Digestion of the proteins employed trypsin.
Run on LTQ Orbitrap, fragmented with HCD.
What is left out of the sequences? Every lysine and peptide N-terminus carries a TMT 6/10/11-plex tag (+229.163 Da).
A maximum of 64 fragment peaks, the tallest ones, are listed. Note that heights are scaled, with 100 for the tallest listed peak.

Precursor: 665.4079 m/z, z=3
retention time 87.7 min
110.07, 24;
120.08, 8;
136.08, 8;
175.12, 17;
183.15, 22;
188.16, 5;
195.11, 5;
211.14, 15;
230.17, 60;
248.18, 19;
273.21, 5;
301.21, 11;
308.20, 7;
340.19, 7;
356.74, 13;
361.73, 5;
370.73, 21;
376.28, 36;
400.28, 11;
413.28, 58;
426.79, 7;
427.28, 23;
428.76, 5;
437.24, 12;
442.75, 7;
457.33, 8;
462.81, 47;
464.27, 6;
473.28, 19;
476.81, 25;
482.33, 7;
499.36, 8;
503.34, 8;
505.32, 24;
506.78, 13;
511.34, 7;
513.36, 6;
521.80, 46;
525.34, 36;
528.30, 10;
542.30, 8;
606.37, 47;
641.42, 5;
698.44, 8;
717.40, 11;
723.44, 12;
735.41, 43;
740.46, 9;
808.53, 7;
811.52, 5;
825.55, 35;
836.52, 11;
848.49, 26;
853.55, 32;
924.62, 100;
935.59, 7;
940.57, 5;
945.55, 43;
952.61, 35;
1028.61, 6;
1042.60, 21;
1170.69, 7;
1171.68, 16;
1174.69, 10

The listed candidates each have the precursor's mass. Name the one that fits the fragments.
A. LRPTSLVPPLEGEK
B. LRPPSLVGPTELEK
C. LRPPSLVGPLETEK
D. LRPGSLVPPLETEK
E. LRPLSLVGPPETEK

Best fit: D
Matched b and y fragment ions: 3 for A, 7 for B, 9 for C, 17 for D and 5 for E.

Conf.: very high
Labelled peaks: 924.62 [a7+] | 230.17 [whole tag] | 606.37 [y3+] | 521.80 [y7++] | 945.55 [y6+] | 735.41 [y4+] | 525.34 [b8++] | 376.28 [y1+] | 952.61 [b7+] | 825.55 [a6+] | 853.55 [b6+] | 848.49 [y5+] | 476.81 [b7++] | 505.32 [y2+] | 427.28 [b6++] | 183.15 [PL-CO internal] | 370.73 [b5++] | 1042.60 [y7+] | 473.28 [y6++] | 211.14 [PL internal] | 723.44 [b5-NH3+] | 437.24 [PPLE internal] | 836.52 [b6-NH3+] | 717.40 [y4-H2O+] | 740.46 [b5+] | 499.36 [b2+] | 482.33 [b2-NH3+] | 340.19 [PLE internal] | 308.20 [PPL internal] | 935.59 [b7-NH3+] | 464.27 [y6-H2O++] | 195.11 [PP internal] | 361.73 [b5-H2O++]